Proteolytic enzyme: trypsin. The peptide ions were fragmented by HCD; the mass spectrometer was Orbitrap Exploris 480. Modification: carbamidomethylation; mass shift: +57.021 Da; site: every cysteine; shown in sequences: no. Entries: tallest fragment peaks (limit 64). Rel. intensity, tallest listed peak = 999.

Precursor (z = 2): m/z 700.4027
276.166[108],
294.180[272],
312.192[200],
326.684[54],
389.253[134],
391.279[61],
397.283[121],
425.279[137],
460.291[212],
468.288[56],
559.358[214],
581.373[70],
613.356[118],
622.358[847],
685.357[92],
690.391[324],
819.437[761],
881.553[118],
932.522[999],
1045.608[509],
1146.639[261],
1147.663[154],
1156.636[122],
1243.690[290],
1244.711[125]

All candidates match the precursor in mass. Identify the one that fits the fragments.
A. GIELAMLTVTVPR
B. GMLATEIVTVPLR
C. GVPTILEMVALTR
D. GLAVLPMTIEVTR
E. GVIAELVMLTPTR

Answer: C
How many b and y ions does each candidate match? 0 for A, 0 for B, 13 for C, 1 for D and 3 for E.

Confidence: almost certain, 99%
Peak labels: y2 (276.166), internal-PTI-H2O (294.180), internal-PTI (312.192), y3 (389.253), internal-PTIL (425.279), y4 (460.291), b5 (468.288), y5 (559.358), b6 (581.373), y11-H2O^2+ (613.356), y11^2+ (622.358), internal-PTILEM (685.357), y6 (690.391), y7 (819.437), y8 (932.522), y9 (1045.608), y10 (1146.639), y11 (1243.690)